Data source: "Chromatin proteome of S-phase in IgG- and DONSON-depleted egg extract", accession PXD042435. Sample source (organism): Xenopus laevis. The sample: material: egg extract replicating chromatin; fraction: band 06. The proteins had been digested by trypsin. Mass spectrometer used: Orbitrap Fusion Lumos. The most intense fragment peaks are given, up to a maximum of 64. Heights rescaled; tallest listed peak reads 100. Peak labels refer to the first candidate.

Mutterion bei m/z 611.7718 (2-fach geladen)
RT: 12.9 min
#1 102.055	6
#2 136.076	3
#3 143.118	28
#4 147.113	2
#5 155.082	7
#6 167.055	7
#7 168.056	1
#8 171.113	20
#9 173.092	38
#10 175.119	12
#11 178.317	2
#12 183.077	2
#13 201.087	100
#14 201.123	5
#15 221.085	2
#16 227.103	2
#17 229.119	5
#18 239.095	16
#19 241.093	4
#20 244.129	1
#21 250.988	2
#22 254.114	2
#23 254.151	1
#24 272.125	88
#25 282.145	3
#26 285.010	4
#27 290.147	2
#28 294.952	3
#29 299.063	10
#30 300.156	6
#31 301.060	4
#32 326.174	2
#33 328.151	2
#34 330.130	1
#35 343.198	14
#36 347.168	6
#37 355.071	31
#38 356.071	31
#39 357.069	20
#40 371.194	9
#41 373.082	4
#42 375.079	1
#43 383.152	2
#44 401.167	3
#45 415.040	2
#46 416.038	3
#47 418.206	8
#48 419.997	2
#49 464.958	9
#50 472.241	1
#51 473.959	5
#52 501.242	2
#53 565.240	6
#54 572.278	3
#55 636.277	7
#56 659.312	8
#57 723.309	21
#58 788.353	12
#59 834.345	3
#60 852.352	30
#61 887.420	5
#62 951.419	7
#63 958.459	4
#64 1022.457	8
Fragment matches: y1 = 175.119 | y2 = 290.147 | y3 = 347.168 | y4 = 418.206 | y5 = 565.240 | y6 = 636.277 | y7 = 723.309 | y8 = 852.352 | y9 = 951.419 | y10 = 1022.457 | b2 = 201.087 | b3 = 272.125 | b4 = 371.194 | y5-CH4SO = 501.242 | y6-CH4SO = 572.278 | y7-CH4SO = 659.312 | y8-CH4SO = 788.353 | y8-H2O = 834.345 | y9-CH4SO = 887.420 | y10-CH4SO = 958.459 | b2-H2O = 183.077 | b3-H2O = 254.114 | a2 = 173.092 | a3 = 244.129 | a4 = 343.198 | int. AV-CO = 143.118 | int. AV = 171.113 | int. VE-CO = 201.123 | int. VE = 229.119 | int. EAV-H2O = 282.145 | int. EAV = 300.156 | E immonium = 102.055
Proposed sequence: AEAVESAM[Oxidation]AGDR
Probability correct: 0.99
Also possible: none
Mods: oxidation on M8 | Calculated monoisotopic mass: 1221.5296 Da | Precursor mass error: -0.4 ppm | Explained intensity: 72% | Neutral mass: 1221.529 Da | Residues whose order the peaks leave open: A1-E2